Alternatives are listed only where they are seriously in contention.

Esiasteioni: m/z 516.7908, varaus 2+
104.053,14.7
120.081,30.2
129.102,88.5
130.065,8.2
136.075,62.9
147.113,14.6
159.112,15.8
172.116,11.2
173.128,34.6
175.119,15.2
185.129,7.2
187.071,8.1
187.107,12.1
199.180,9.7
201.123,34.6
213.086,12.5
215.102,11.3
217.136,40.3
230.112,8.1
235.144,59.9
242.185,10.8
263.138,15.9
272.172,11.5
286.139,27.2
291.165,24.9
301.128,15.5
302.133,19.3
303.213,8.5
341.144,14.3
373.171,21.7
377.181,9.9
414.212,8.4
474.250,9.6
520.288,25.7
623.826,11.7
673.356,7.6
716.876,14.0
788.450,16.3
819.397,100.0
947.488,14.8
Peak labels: 147.113 (y1 +K), 788.450 (y7), 129.102 (y1-H2O), 217.136 (a2), 104.053 (Imm-M)
Suggested sequence: MLNDLSLVK
Assignment confidence: 90%
Other contenders: none found
Formula: C45H81N11O14S
Error: -1.4 ppm
Bond coverage: 2 of 8
Protein: DNA-directed RNA polymerase II subunit 4 (NRPB4, O48890)
Residues: 127-135
Observed mass: 1031.567 Da
Residues the ladder does not order: M1-L2, N3-V8

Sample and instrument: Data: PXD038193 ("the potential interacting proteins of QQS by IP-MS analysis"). organism=Arabidopsis thaliana. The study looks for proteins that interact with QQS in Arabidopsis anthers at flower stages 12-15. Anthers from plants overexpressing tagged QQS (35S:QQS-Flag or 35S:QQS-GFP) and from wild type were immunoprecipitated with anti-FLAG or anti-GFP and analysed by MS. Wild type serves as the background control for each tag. The sample: material: anthers; time: flower stage 12-15; genotype: QQS overexpression (35S:QQS-Flag); extract: anti-FLAG immunoprecipitation. Proteolysis was carried out with trypsin. The mass spectrometer used was LTQ, with HCD as the fragmentation method.